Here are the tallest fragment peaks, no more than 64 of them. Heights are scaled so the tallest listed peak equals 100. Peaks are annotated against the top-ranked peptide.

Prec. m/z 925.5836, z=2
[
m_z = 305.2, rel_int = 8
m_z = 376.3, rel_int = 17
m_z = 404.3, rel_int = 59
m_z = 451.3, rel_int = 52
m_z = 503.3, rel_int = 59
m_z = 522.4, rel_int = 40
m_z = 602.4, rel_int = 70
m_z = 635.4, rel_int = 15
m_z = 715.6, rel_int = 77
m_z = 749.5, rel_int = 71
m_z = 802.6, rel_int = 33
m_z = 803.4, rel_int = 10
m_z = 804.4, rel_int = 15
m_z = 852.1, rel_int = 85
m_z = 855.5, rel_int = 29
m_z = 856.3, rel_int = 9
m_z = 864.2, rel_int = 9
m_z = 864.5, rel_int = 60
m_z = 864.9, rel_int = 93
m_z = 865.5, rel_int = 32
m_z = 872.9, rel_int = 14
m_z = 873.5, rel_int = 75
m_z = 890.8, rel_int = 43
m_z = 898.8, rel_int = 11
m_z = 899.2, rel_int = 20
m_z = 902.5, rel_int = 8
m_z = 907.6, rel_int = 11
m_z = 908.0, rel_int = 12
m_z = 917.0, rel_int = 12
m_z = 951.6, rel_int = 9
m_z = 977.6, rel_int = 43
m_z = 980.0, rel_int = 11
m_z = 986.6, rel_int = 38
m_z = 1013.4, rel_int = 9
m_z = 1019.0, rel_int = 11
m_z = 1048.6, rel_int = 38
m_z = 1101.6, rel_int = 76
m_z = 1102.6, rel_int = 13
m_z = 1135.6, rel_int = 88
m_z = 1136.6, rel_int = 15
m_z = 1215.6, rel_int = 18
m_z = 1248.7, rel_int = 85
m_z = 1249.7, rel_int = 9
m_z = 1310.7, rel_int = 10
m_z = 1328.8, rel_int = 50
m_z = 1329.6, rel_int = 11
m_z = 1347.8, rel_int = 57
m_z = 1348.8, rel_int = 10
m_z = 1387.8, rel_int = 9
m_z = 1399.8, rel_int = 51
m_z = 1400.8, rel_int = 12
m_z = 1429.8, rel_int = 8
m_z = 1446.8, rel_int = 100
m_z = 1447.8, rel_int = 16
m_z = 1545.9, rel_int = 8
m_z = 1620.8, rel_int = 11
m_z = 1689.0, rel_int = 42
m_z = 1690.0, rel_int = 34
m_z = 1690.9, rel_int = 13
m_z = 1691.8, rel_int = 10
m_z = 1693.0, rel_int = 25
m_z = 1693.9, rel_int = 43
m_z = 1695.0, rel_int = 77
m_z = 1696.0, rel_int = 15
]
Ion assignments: y1 +K(tmtpro) 451.3, y2 +A 522.4, y3 +L 635.4, y4 +N 749.5, y5 +D 864.5, y6 +I 977.6, y7 +A 1048.6, y8 +S 1135.6, y9 +I 1248.7, y10 +V 1347.8, y11 +V 1446.8, b1 +(tmtpro)-V 404.3, b2 +V 503.3, b3 +V 602.4, b4 +I 715.6, b5 +S 802.6, b6 +A 873.5, b7 +I 986.6, b8 +D 1101.6, b9 +N 1215.6, b10 +L 1328.8, b11 +A 1399.8, y11-NH3 1429.8, b6-H2O 855.5, b10-H2O 1310.7, a1 376.3, b5 isotope 803.4, b8 isotope 1102.6, y8 isotope 1136.6, y9 isotope 1249.7, y10 isotope 1348.8, b11 isotope 1400.8, y11 isotope 1447.8
Proposed sequence: (tmtpro)-VVVISAIDNLAK(tmtpro)
Certainty: confident, 99%
Mods: a TMTpro tag on the N-terminus and a TMTpro tag on K12 | Share of listed intensity explained: 66% | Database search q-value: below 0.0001 | Source protein: N-acetyl-gamma-glutamyl-phosphate reductase (argC, A0A291Q4J2) | Protein positions: 302-313 | Measured neutral mass: 1849.153 Da

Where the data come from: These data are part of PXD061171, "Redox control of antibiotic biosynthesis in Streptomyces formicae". Organism of origin: Streptomyces formicae. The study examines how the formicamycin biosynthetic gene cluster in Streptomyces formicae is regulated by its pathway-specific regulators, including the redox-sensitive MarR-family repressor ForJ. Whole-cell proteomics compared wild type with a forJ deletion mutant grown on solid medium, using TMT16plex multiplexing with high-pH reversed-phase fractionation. Sample details: material: whole-cell biomass; medium: SFM agar; time: 5 days growth. The digestion used trypsin. Spectra were acquired by CID fragmentation; the instrument was Orbitrap Eclipse. Fragment masses are of low resolution, good to about 0.5 m/z.